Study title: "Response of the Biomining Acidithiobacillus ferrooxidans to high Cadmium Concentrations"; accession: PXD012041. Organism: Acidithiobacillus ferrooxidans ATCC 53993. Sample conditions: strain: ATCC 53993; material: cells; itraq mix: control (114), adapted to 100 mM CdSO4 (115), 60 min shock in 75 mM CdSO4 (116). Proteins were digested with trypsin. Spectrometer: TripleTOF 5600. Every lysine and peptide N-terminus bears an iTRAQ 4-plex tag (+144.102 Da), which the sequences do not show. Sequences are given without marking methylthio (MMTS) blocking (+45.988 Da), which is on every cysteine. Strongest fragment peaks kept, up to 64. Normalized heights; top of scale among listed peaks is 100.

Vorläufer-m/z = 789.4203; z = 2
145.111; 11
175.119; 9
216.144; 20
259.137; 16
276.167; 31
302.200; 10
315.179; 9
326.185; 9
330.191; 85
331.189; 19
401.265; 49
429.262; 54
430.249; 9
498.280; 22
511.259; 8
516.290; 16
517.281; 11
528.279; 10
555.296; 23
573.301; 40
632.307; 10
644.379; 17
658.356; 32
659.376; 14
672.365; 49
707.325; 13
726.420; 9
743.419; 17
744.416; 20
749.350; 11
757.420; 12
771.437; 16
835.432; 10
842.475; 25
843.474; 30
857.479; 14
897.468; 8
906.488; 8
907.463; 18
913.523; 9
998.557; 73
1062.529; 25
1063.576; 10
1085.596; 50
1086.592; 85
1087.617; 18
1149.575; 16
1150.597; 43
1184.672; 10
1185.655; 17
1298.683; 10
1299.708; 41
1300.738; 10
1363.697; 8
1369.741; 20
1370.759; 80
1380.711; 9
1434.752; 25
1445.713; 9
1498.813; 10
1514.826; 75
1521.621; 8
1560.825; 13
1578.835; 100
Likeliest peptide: ANVSGVALGM(ox)IETR
Confidence: 0.99
Modified residues: oxidation on M10
Formula: C63[13C]3H116N19[15N]O22S
Monoisotopic mass: 1576.8365 Da
Precursor error: -6.6 ppm
Explained intensity: 42%
Cleavages seen: 10 of 13
Precursor neutral mass: 1576.826 Da
Stretches of unproven order: L8-G9, M10-E12
Peaks accounted for:
ion	m/z
intact tag	145.11
y1	175.12
b1	216.14
y2-17	259.14
y2	276.17
a2	302.20
b2	330.19
a3	401.27
b3	429.26
b4-18	498.28
b4	516.29
b5-18	555.30
b5	573.30
y6-64	658.36
b7	743.42
y7-64	771.44
y7	835.43
y8-64	842.48
y8	906.49
b9	913.52
y10-64	998.56
y11-64	1085.60
y11	1149.58
y12-64	1184.67